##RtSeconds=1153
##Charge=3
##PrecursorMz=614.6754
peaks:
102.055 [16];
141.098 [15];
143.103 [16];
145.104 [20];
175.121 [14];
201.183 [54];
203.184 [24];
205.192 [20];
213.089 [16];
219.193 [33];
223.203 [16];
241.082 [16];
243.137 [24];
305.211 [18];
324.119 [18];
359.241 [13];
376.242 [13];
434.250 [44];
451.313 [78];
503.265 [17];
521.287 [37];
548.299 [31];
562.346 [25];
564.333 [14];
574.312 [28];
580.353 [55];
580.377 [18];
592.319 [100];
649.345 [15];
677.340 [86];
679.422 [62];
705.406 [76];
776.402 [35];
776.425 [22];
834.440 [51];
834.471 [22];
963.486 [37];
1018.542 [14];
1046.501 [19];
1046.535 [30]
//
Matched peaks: 451.313 y1, 580.353 y2, 679.422 y3, 434.250 b1, 521.287 b2, 592.319 b3, 705.406 b4, 834.440 b5, 963.486 b6, 562.346 y2-H2O, 503.265 b2-H2O, 574.312 b3-H2O, 1046.535 b7-H2O, 102.055 immonium E, 305.211 intact tag
First choice: (+304.21)-ESALEETVVEK(+304.21) - 99%
Modifications: an iTRAQ 8-plex tag on the N-terminus and an iTRAQ 8-plex tag on K11; Explained intensity: 53%; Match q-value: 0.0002; Observed mass: 1841.004 Da; Order taken from the database: T7-V8

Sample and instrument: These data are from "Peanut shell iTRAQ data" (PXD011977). The sample comes from Arachis hypogaea. Digestion: trypsin. The experiment used TripleTOF 5600 as its mass spectrometer.